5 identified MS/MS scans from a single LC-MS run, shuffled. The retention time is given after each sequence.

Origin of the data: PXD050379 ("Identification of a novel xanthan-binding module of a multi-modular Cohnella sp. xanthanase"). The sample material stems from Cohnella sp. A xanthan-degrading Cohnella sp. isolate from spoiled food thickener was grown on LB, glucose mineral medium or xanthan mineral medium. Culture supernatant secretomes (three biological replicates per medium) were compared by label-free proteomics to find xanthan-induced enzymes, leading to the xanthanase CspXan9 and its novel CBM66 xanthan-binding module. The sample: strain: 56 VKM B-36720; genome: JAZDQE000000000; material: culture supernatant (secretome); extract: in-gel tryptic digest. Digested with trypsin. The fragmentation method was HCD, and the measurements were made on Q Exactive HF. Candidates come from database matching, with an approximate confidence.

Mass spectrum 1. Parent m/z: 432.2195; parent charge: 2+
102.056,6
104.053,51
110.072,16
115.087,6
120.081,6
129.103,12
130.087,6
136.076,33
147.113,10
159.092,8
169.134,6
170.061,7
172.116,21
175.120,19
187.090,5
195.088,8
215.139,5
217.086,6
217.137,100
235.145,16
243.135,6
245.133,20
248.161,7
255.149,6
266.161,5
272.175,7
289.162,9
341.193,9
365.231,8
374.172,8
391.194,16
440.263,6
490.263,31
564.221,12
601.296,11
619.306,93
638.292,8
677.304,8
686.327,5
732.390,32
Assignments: 175.120 y_1 +R, 391.194 y_3 +SE, 490.263 y_4 +V, 619.306 y_5 +E, 732.390 y_6 +L, 245.133 b_2 +ML, 374.172 b_3 +E, 601.296 y_5-H2O, 217.137 a_2, 215.139 int LE-CO, 243.135 int LE, 102.056 immonium E, 104.053 immonium M
Sequence: MLEVSER - probable, 95%
Likely interfering peptide: KHVPVYVSEDMVGHK, 4+, precursor 431.98. Ions: 147.113 y_1, 266.161 b_2, 341.193 y_3, 365.231 b_3, 440.263 y_4, 686.327 y_6
Recorded at 33.7 min

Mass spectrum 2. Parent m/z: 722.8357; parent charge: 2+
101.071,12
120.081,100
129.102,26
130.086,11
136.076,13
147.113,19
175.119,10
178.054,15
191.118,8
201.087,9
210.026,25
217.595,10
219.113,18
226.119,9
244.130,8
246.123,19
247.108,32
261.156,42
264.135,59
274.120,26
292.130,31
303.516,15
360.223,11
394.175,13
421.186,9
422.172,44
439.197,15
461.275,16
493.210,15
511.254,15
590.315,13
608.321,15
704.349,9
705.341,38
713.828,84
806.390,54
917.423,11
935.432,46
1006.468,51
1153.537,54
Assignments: 147.113 y_1 +K, 261.156 y_2 +N, 360.223 y_3 +V, 461.275 y_4 +T, 590.315 y_5 +E, 705.341 y_6 +D, 806.390 y_7 +T, 935.432 y_8 +E, 1006.468 y_9 +A, 1153.537 y_10 +F, 292.130 b_2 +QY, 439.197 b_3 +F, 129.102 y_1-H2O, 130.086 y_1-NH3, 244.130 y_2-NH3, 917.423 y_8-H2O, 274.120 b_2-H2O, 421.186 b_3-H2O, 422.172 b_3-NH3, 493.210 b_4-NH3, 101.071 a_1, 264.135 a_2, 713.828 precursor-H2O++, 191.118 int FA-CO, 201.087 int AE, 219.113 int FA, 120.081 immonium F, 136.076 immonium Y
Sequence: QYFAETDETVNK - confident, 99%
Recorded at 36.8 min

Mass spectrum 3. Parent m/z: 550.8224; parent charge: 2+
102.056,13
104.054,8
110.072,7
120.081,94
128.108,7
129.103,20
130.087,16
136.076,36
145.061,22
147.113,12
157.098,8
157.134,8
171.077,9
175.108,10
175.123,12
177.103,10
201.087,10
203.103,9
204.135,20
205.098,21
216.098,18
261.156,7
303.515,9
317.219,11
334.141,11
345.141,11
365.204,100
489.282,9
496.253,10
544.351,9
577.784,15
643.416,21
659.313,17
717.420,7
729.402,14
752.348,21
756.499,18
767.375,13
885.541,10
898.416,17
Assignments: 147.113 y_1 +K, 204.135 y_2 +G, 317.219 y_3 +I, 544.351 y_5 +QV, 643.416 y_6 +V, 756.499 y_7 +L, 885.541 y_8 +E, 145.061 b_2 +SG, 216.098 b_3 +A, 345.141 b_4 +E, 129.103 y_1-H2O, 130.087 y_1-NH3, 102.056 immonium E
Sequence: SGAELVQVIGK - confident, 99%
Recorded at 46.5 min

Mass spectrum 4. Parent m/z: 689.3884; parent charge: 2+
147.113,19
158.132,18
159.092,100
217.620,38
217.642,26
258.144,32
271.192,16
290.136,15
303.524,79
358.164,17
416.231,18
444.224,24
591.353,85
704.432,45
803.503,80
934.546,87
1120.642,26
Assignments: 147.113 y_1 +K, 591.353 y_5, 704.432 y_6 +L, 803.503 y_7 +V, 934.546 y_8 +M, 258.144 b_3 +SGL, 444.224 b_4 +W, 416.231 a_4, 159.092 immonium W
Sequence: SGLWMVLPFTVK - confident, 99%
Recorded at 66.9 min

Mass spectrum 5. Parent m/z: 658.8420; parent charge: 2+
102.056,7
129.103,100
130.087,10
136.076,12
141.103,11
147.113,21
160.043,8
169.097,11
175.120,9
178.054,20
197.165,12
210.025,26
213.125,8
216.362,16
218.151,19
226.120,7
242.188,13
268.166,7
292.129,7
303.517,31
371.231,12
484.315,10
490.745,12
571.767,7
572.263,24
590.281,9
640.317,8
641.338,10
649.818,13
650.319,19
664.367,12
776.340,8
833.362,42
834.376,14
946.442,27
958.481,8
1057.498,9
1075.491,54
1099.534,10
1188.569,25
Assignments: 147.113 y_1 +K, 218.151 y_2 +A, 590.281 y_6, 776.340 y_8 +GE, 833.362 y_9 +G, 946.442 y_10 +I, 1075.491 y_11 +E, 1188.569 y_12 +I, 242.188 b_2 +KI, 371.231 b_3 +E, 484.315 b_4 +I, 1099.534 b_11, 129.103 y_1-H2O, 130.087 y_1-NH3, 572.263 y_6-H2O, 1057.498 y_11-H2O, 650.319 precursor-NH3++, 102.056 immonium E
Sequence: KIEIGGEGGEEAK - confident, 99%
Recorded at 29.8 min